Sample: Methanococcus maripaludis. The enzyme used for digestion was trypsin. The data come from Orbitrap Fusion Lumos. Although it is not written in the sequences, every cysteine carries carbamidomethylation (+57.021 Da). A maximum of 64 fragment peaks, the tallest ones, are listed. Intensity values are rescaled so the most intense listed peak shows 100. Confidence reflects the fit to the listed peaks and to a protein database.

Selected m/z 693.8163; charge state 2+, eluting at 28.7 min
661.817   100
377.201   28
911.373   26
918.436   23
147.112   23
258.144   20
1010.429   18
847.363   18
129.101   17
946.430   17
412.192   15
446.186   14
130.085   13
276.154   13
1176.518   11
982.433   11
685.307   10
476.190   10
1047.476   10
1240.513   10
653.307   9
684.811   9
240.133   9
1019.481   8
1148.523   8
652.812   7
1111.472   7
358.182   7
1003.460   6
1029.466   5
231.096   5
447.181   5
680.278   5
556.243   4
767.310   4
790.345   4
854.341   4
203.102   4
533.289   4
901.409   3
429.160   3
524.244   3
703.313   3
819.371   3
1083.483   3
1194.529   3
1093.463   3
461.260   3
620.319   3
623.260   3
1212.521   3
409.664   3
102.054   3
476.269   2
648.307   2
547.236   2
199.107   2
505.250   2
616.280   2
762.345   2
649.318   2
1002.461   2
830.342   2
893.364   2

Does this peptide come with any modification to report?
Yes, it is modified: oxidation on M3.

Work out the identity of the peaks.
147.11,y1 +K
276.15,y2 +E
377.20,y3 +T
476.27,y4 +V
533.29,y5 +G
620.32,y6 +S
476.19,b4
623.26,b5 +F
680.28,b6 +G
767.31,b7 +S
854.34,b8 +S
1010.43,b10 +GV
1111.47,b11 +T
556.24,b11^2
1240.51,b12 +E
129.10,y1-H2O
130.09,y1-NH3
258.14,y2-H2O
1212.52,y12-H2O
412.19,b4-CH4SO
616.28,b6-CH4SO
703.31,b7-CH4SO
790.35,b8-CH4SO
847.36,b9-CH4SO
447.18,b9-H2O^2
946.43,b10-CH4SO
1047.48,b11-CH4SO
1093.46,b11-H2O
547.24,b11-H2O^2
1176.52,b12-CH4SO
982.43,a10
1083.48,a11
661.82,parent-CH4SO^2
684.81,parent-H2O^2
685.31,parent-NH3^2
102.05,Imm-E

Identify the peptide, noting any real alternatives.
RGM[Oxidation]DFGSSGVTEK
ID confidence: 0.99

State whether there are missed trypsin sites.
n = 1; after R1.